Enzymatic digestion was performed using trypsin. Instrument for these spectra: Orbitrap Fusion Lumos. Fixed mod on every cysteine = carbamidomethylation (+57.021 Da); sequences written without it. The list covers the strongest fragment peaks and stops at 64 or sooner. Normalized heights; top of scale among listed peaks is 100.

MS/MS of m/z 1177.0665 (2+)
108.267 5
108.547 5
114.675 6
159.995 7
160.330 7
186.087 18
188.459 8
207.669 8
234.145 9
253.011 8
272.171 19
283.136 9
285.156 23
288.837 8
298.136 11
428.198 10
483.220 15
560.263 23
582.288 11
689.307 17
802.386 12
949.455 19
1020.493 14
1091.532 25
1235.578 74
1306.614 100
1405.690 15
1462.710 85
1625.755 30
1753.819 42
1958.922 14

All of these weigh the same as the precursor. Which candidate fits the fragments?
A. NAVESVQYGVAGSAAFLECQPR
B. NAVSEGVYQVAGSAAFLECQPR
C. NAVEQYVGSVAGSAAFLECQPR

A, sequence NAVESVQYGVAGSAAFLECQPR.

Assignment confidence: 0.99
Ion assignments:
186.087 → b2
272.171 → y2
285.156 → b3
483.220 → b5-18
560.263 → y4
582.288 → b6-18
689.307 → y5
802.386 → y6
949.455 → y7
1020.493 → y8
1091.532 → y9
1235.578 → y11
1306.614 → y12
1405.690 → y13
1462.710 → y14
1625.755 → y15
1753.819 → y16